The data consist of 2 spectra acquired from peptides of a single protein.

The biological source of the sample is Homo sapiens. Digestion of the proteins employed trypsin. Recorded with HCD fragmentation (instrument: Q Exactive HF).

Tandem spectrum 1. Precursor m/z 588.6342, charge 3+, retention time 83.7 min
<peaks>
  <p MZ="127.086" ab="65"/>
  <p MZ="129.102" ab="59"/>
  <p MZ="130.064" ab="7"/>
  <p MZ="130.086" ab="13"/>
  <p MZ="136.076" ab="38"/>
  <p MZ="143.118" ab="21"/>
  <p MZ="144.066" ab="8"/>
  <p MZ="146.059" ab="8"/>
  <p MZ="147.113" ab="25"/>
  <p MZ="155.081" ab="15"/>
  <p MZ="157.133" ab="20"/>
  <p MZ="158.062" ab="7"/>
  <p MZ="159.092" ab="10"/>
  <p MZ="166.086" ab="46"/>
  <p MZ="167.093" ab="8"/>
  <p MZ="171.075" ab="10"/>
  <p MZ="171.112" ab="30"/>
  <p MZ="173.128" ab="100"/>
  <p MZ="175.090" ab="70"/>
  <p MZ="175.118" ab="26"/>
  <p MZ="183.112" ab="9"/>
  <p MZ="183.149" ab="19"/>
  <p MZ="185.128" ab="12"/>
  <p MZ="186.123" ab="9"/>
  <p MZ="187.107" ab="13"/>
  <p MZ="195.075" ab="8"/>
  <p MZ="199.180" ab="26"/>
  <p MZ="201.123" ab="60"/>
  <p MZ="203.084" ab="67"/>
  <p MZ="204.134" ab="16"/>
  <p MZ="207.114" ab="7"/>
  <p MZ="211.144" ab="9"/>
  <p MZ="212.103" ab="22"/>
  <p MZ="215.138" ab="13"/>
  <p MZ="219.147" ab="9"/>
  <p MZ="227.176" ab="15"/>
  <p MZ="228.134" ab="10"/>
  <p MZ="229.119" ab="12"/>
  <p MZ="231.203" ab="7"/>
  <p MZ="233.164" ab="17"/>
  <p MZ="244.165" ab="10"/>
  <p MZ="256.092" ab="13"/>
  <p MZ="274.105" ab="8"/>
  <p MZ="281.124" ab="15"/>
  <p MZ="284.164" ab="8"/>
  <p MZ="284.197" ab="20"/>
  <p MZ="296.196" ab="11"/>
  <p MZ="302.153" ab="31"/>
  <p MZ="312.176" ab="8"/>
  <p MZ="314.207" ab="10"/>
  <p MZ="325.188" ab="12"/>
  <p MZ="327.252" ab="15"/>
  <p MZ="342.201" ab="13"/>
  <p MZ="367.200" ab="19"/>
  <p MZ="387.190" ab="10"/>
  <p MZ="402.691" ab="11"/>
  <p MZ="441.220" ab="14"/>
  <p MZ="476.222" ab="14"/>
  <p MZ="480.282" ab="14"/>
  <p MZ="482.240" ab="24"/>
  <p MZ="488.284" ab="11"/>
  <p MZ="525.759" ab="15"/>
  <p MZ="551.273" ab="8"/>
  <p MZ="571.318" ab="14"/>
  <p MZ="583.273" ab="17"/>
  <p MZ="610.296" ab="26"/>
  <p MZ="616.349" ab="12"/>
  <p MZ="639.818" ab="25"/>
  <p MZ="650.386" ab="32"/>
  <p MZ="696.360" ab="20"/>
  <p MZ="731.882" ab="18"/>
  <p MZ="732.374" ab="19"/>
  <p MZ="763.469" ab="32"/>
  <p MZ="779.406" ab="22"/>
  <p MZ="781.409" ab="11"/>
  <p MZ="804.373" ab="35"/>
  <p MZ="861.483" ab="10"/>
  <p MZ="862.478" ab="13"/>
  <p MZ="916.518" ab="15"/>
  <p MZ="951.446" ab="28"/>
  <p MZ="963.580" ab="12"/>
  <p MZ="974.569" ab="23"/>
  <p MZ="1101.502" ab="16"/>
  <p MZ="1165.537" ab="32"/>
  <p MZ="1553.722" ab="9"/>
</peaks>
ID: AMVALIDVFH[Carbamidomethyl]QYSGR
P(correct): 0.90
Fragment assignments: 175.118 -> y1 | 482.240 -> y4 | 610.296 -> y5 | 804.373 -> y6 | 402.691 -> y6^2+ | 951.446 -> y7 | 476.222 -> y7^2+ | 525.759 -> y8^2+ | 1165.537 -> y9 | 583.273 -> y9^2+ | 639.818 -> y10^2+ | 696.360 -> y11^2+ | 731.882 -> y12^2+ | 781.409 -> y13^2+ | 203.084 -> b2 | 302.153 -> b3 | 175.090 -> a2 | 284.197 -> internal VAL | 342.201 -> internal LID | 136.076 -> immonium Y

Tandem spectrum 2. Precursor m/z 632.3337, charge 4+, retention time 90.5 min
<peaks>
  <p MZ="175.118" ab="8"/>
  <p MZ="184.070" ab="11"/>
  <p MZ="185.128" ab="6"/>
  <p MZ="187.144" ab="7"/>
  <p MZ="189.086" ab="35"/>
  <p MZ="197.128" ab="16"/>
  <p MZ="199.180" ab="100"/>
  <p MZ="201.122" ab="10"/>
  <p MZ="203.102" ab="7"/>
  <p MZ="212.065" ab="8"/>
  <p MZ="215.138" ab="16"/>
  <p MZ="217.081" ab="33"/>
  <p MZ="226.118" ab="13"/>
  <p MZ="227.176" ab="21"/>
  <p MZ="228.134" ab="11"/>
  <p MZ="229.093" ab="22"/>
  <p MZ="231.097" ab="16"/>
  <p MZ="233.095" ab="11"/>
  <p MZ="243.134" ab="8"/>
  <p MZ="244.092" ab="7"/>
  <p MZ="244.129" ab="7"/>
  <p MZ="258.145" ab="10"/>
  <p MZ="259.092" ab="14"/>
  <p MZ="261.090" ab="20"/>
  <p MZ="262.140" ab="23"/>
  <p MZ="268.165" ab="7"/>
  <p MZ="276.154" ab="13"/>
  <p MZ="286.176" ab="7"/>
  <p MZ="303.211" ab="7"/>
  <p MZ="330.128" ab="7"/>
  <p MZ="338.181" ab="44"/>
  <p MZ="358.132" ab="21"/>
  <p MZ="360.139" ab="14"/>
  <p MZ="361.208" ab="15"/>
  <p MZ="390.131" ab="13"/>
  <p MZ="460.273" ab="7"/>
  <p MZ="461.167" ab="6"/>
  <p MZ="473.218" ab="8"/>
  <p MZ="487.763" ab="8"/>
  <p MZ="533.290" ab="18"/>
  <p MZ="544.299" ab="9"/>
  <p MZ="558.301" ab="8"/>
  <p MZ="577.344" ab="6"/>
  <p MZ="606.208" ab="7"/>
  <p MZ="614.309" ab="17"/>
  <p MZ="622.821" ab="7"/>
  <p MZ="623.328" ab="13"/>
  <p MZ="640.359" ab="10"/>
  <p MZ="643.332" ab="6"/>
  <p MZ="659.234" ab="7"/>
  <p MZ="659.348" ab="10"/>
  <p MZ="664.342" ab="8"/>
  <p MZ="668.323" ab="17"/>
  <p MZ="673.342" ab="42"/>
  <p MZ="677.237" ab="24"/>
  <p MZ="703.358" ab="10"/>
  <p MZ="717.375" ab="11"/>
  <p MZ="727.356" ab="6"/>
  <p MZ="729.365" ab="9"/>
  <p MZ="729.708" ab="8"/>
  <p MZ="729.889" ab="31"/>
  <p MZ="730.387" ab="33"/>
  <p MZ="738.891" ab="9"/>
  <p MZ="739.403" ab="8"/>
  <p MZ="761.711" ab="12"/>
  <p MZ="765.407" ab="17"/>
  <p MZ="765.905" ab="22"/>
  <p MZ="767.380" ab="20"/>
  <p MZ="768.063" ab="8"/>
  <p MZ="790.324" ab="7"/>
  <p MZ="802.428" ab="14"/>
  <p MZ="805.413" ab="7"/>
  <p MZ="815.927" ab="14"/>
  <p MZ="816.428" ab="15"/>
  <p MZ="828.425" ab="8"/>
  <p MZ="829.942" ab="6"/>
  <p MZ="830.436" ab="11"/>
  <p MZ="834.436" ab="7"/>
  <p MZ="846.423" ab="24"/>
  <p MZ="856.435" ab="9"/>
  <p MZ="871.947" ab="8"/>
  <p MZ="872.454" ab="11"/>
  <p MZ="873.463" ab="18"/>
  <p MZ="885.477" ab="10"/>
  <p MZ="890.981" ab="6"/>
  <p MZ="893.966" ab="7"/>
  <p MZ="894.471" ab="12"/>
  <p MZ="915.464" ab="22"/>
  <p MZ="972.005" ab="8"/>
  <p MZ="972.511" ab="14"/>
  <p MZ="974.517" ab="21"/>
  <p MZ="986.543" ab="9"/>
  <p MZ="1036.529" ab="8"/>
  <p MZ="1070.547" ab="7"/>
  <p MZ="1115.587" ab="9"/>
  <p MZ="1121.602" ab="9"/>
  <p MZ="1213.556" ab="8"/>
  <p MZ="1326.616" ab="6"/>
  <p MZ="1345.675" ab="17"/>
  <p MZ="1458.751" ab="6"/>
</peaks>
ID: LINNELSHFLEEIKEQEVVDK
P(correct): 0.99
Fragment assignments: 262.140 -> y2 | 361.208 -> y3 | 460.273 -> y4 | 717.375 -> y6 | 846.423 -> y7 | 974.517 -> y8 | 487.763 -> y8^2+ | 544.299 -> y9^2+ | 1345.675 -> y11 | 673.342 -> y11^2+ | 1458.751 -> y12 | 729.889 -> y12^2+ | 871.947 -> y14^2+ | 915.464 -> y15^2+ | 972.005 -> y16^2+ | 1036.529 -> y17^2+ | 729.365 -> y18^3+ | 767.380 -> y19^3+ | 227.176 -> b2 | 244.129 -> y2-H2O | 828.425 -> y7-H2O | 664.342 -> y11-H2O^2+ | 199.180 -> a2 | 338.181 -> internal LSH | 358.132 -> internal NNE | 730.387 -> y12^2+ isotope | 872.454 -> y14^2+ isotope | 972.511 -> y16^2+ isotope

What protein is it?
Protein S100-B (S100B, P04271).

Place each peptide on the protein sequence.
AMVALIDVFHQYSGR (7-21), LINNELSHFLEEIKEQEVVDK (36-56).

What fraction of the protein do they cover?
39% coverage, from 36 of 92 residues.